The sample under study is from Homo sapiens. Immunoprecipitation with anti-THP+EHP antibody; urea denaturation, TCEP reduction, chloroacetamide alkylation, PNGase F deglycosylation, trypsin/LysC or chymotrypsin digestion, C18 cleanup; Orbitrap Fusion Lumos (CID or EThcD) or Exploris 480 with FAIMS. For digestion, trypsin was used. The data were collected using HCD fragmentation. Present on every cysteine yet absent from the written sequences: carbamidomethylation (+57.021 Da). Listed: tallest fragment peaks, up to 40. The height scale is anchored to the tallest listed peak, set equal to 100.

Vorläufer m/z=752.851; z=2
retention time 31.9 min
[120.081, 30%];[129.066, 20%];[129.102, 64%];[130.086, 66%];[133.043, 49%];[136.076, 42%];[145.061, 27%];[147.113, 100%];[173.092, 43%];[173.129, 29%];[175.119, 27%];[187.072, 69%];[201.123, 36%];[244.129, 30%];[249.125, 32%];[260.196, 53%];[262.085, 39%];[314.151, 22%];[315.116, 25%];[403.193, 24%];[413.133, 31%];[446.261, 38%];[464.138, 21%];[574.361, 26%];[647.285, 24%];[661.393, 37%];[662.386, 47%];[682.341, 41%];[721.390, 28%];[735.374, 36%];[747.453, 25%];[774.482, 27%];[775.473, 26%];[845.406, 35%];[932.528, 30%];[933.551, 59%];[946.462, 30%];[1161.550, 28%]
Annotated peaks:
y1 +K	147.11
y2 +L	260.20
y4 +GE	446.26
y5 +K	574.36
y6 +S	661.39
y7 +L	774.48
y9 +GT	932.53
b4	413.13
y1-H2O	129.10
y1-NH3	130.09
imm C(cam)	133.04
Best hit: [Gln->pyro-Glu]-QDGECGTLSKGELK - very strong
PTMs: cyclisation to pyroglutamate on the N-terminus
Formula: C61H101N17O25S
Explained intensity: 37%
Organism: Homo sapiens
Neutral mass: 1503.687 Da
Order not fixed by the main ion series: Q1-E4, G6-T7, G11-E12